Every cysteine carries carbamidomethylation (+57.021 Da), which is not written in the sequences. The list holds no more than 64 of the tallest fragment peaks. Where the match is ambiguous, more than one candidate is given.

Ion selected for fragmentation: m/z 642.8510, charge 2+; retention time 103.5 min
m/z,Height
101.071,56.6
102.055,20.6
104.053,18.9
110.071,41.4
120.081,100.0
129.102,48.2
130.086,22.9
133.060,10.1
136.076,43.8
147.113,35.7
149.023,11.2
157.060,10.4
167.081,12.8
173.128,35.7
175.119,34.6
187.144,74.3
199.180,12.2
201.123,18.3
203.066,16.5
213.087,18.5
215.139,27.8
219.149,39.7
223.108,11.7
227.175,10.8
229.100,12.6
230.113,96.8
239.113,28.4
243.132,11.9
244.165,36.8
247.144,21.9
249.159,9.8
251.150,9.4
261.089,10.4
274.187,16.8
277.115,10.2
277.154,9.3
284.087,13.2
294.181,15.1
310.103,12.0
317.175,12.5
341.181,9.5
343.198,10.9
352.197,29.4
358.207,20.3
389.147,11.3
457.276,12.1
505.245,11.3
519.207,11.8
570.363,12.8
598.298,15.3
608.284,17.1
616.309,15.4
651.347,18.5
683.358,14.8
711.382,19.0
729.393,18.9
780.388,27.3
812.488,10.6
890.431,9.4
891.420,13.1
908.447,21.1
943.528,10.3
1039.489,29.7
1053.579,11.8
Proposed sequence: THLYTLIVNPN
Conf.: 0.99
Next best: none found
Modifications: none
Chemical formula: C59H93N15O17
Calculated mass: 1283.6874 Da
Precursor mass error: +0.0 ppm
Backbone bonds with an ion: 6 of 10
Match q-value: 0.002
Neutral mass: 1283.687 Da
Specificity: one end was not made by the enzyme
Order not shown by the fragments: T1-H2, Y4-T5, I7-N9
Explained peaks:
110.071: immonium H
133.060: y1
136.076: immonium Y
213.087: y2-NH3
230.113: y2
239.113: b2
352.197: b3
598.298: b5-H2O
616.309: b5
711.382: b6-H2O
729.393: b6

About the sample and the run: Organism(s): Schistosoma mansoni. Experimental condition: material: male posterior third (back end); time: adult, 45 days after mouse infection; sex: male. The enzyme used for digestion was trypsin.